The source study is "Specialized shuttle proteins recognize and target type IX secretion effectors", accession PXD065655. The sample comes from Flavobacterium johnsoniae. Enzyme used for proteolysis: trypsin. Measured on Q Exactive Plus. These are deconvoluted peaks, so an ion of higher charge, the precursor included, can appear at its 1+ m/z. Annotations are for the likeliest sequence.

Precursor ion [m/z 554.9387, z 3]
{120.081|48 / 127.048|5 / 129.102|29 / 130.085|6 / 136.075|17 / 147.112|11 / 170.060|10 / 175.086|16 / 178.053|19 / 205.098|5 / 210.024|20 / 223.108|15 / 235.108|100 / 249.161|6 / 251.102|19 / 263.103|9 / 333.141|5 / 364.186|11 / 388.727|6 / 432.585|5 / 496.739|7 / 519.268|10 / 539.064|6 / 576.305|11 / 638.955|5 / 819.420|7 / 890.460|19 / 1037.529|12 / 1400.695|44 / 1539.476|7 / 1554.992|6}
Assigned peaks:
- 235.108: a2
- 120.081: imm F
- 1400.695: y12
- 129.102: y1-18
- 890.460: y8
- 251.102: int SY
- 136.075: imm Y
- 223.108: int SY-28
- 1037.529: y9
- 147.112: y1
- 364.186: int SYI
- 576.305: y5
- 519.268: y9^2
- 263.103: b2
- 819.420: y7
- 130.085: y1-17
Proposed sequence: DFSYIFAKDEATQK
Match confidence: 0.90
Theoretical neutral mass: 1661.7937 Da
Precursor error: +0.3 ppm
Matched intensity: 74%
Cleavages seen: 6 of 13
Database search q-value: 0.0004
Source protein: Outer membrane protein assembly factor BamB, contains PQQ-like beta-propeller repeat (SAMN05444388_103221, A0A1M5KWL2)
Protein positions: 567-580
Species: Flavobacterium johnsoniae
Measured neutral mass: 1661.794 Da